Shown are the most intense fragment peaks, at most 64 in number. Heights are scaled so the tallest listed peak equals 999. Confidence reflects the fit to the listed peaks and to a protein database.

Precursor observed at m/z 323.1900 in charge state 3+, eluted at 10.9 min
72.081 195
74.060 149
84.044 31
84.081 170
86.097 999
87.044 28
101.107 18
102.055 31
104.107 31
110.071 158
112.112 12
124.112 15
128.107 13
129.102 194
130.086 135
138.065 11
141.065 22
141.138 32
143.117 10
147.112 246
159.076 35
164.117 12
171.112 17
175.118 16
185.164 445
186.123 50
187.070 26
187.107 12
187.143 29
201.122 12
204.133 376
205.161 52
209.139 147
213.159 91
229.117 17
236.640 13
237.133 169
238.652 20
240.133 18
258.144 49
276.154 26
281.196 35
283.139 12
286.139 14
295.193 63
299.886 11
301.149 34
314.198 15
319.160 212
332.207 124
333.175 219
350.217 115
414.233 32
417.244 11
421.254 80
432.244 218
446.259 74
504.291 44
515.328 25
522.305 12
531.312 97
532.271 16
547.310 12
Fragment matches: 72.081 [Imm-V]; 74.060 [y1 2+]; 84.044 [Imm-E-H2O]; 84.081 [Imm-K-NH3]; 86.097 [Imm-L/I]; 101.107 [Imm-K]; 102.055 [Imm-E]; 110.071 [Imm-H]; 129.102 [y1-H2O]; 130.086 [y1-NH3]; 143.117 [int LG-CO]; 147.112 [y1]; 159.076 [int GE-CO]; 171.112 [int LG]; 185.164 [int VL-CO]; 187.070 [int GE]; 209.139 [a2]; 213.159 [int VL]; 237.133 [b2]; 258.144 [y2-H2O]; 276.154 [y2]; 332.207 [b3-H2O]; 333.175 [y3]; 350.217 [b3]; 421.254 [b4]; 446.259 [y4]; 504.291 [b5-H2O]; 522.305 [b5]; 547.310 [y5]
What it could be:
1. HVLATLGEK | 99%
Mods: none
Chemical formula: C43H74N12O13
Calculated mass: 966.5498 Da
Mass error: -1.7 ppm
Cleavages seen: 7 of 8
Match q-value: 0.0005
Stretches of unproven order: H1-V2

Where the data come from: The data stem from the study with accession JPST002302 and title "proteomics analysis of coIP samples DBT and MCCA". The sample under study is from Mus musculus. Sample details: genotype: wild type; treatment: anti-DBT antibody pull-down. The peptides result from digestion with trypsin. For these measurements the instrument was Q Exactive and fragmentation was done by HCD.